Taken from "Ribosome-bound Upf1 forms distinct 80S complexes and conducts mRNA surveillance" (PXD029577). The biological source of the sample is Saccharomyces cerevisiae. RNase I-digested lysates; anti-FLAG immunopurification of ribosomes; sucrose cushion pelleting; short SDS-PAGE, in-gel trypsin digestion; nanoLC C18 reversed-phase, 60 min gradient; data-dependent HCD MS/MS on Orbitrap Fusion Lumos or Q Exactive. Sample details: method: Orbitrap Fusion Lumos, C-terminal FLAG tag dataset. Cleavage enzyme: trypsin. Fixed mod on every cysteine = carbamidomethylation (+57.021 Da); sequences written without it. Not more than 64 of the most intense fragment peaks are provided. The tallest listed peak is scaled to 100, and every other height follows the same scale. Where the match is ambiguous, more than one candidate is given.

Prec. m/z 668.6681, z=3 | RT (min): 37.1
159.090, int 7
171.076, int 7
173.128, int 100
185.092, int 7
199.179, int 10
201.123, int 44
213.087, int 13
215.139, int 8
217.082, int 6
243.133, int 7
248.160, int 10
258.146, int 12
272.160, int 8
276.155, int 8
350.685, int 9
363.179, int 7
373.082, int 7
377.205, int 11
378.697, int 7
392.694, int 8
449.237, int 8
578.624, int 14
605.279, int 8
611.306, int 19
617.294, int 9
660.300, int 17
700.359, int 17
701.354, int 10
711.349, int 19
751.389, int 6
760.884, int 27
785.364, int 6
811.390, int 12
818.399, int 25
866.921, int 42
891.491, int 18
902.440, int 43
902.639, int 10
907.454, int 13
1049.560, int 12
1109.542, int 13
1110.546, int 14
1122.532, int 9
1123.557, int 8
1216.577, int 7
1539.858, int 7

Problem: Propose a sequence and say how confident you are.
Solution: SIAPDVPRDELAESFTEK
Confidence: 0.99

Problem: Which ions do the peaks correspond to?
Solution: a_2 173.128, int PD-CO 185.092, b_2 201.123, int PD 213.087, int EL-CO 215.139, int ES 217.082, int EL 243.133, y_2-H2O 258.146, b_3 272.160, y_2 276.155, y_3 377.205, y_5 611.306, y_12(2+) 711.349, y_13(2+) 760.884, y_7 811.390, y_14(2+) 818.399, y_15(2+) 866.921, y_16(2+) 902.440, y_8-NH3 907.454

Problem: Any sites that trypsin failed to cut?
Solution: 1 (after R8).

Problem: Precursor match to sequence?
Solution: The mass error is -1.1 ppm, as the calculated m/z is 668.6689.

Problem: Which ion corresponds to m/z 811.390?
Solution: At m/z 811.390 the ion is y_7, which denotes the last 7 residues (AESFTEK), charge 1+.